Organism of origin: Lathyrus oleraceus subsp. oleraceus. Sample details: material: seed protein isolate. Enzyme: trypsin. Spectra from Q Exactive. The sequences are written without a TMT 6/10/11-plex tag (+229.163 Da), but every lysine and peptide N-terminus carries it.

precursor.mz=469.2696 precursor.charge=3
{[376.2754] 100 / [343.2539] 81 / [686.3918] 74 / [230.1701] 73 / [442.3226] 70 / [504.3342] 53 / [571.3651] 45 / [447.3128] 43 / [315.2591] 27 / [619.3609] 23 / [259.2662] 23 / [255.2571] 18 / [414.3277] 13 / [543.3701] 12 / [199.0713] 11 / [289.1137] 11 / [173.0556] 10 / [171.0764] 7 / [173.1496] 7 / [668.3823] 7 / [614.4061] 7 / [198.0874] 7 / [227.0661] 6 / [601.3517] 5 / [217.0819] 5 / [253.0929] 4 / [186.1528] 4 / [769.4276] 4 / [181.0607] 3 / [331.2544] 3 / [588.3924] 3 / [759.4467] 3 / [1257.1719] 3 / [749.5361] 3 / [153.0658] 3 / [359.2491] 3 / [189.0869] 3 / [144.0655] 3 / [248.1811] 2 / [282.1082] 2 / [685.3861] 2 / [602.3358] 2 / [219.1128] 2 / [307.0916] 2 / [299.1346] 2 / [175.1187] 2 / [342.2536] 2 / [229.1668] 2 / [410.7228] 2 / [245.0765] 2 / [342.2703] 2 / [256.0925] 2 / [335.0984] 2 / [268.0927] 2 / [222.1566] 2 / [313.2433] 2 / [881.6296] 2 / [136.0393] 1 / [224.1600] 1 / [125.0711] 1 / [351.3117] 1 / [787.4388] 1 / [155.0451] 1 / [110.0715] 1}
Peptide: LVEDTN(deam)GAK
Estimated probability: 0.99
Calculated monoisotopic mass: 1404.7866 Da
Source protein: SMP domain-containing protein (KIW84_056655, A0A9D4X228)
Protein positions: 111-119
Protein's organism: Pisum sativum
Neutral mass: 1404.787 Da
Stretches of unproven order: none
Marked peaks: 376.2754 (y1), 343.2539 (b1), 686.3918 (b4), 230.1701 (whole tag), 442.3226 (b2), 504.3342 (y3), 571.3651 (b3), 447.3128 (y2), 315.2591 (a1), 619.3609 (y4), 414.3277 (a2), 543.3701 (a3), 199.0713 (internal DT-H2O), 173.0556 (internal N(deam)G), 668.3823 (b4-H2O), 227.0661 (internal ED-H2O), 601.3517 (y4-H2O), 217.0819 (internal DT), 769.4276 (b5-H2O), 759.4467 (a5), 359.2491 (y1-NH3), 189.0869 (internal DT-CO), 602.3358 (y4-NH3), 245.0765 (internal ED), 224.1600 (y2 2+), 787.4388 (b5)